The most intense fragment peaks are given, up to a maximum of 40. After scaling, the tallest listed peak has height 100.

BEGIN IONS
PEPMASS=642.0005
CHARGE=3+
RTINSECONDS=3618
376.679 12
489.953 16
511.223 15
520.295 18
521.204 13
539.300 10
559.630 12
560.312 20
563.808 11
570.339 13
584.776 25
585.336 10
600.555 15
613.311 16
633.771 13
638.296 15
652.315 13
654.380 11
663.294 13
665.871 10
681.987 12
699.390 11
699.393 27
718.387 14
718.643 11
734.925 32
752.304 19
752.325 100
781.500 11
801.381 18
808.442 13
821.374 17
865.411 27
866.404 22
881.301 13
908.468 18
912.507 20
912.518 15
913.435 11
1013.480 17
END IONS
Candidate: HGVDIDDIFNVNDILPK
Estimated confidence: 0.90
Modified residues: none | Elemental formula: C86H134N22O28 | Monoisotopic mass: 1922.9738 Da | Precursor error: +3.1 ppm | Backbone bonds with an ion: 4 of 16 | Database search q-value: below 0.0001 | Order not fixed by the main ion series: H1-D7, N10-V11, N12-K17
Peaks accounted for: {"y6+": 699.39, "b7+": 752.33, "b8+": 865.41, "y8+": 912.52}

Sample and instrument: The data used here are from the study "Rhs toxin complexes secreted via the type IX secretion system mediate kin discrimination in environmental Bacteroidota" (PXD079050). The origin of the sample is Chryseobacterium nematophagum. Experimental condition: material: culture supernatant (secreted proteins); time: overnight culture; extract: TCA precipitation. Enzyme used for proteolysis: trypsin. Spectra from timsTOF HT.